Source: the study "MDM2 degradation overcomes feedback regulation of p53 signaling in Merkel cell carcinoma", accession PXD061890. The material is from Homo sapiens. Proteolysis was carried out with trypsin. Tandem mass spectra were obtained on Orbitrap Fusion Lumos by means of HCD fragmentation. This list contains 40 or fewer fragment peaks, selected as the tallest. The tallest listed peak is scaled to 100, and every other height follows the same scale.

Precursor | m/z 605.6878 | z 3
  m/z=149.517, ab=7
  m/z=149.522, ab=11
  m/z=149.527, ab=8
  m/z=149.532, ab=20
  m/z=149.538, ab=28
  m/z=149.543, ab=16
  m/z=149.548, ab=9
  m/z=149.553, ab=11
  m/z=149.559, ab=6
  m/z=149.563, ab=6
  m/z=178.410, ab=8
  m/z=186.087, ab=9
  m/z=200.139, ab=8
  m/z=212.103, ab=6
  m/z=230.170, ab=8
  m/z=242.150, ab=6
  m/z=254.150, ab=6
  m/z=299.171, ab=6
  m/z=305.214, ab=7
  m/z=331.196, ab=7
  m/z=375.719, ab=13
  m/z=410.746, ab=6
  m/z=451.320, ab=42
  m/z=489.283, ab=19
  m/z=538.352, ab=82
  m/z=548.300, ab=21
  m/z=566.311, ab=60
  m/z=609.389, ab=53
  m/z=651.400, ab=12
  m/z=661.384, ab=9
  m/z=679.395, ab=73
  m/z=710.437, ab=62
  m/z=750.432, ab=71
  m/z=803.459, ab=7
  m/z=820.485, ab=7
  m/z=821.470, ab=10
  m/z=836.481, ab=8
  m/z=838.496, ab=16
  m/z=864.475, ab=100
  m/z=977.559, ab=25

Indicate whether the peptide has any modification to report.
Yes. Modification entry: a TMTpro tag on the N-terminus and a TMTpro tag on K12.

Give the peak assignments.
y1	451.32
y2	538.35
y3	609.39
y4	710.44
y5	838.50
b3	566.31
b4	679.40
b5	750.43
b6	864.48
b7	977.56
y5-18	820.49
y5-17	821.47
y5-18^2	410.75
b3-18	548.30
b4-18	661.38
a4	651.40
a6	836.48
int AN	186.09
int LQ	242.15
int IAN	299.17
intact tag	305.21

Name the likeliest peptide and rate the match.
[TMTpro]-SSSIANLQTASK[TMTpro]
Confidence: 0.99

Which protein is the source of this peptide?
DmX-like protein 2 (DMXL2, Q8TDJ6), residues 958 to 969.

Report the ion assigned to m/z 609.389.
The peak at m/z 609.389 comes from y3, that is, the last 3 residues (ASK), charge 1+.

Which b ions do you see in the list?
b3, b4, b5, b6 and b7.

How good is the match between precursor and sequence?
Theoretical m/z 605.6871; mass error +1.2 ppm.